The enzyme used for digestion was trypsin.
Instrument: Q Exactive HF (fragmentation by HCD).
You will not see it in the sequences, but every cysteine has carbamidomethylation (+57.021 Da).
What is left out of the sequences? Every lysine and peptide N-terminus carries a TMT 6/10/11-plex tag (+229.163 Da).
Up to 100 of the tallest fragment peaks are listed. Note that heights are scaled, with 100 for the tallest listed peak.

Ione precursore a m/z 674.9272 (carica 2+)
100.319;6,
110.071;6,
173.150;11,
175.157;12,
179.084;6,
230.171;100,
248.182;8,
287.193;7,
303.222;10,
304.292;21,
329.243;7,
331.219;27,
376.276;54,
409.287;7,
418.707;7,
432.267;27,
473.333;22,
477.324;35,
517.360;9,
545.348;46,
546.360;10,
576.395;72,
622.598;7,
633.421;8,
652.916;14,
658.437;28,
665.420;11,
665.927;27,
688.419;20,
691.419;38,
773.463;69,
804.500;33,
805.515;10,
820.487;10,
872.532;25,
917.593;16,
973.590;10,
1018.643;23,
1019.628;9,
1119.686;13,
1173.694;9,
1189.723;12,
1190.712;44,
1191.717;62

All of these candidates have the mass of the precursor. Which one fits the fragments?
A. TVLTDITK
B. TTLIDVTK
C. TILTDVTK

TTLIDVTK, candidate B. b and y ions matched: 6 for A, 14 for B and 10 for C.

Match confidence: secure, 99%
Annotated peaks: 230.171 [intact tag]; 303.222 [a1]; 331.219 [b1]; 376.276 [y1]; 432.267 [b2]; 477.324 [y2]; 517.360 [a3]; 545.348 [b3]; 576.395 [y3]; 658.437 [b4]; 665.927 [precursor-H2O^2]; 691.419 [y4]; 773.463 [b5]; 804.500 [y5]; 872.532 [b6]; 917.593 [y6]; 973.590 [b7]; 1018.643 [y7]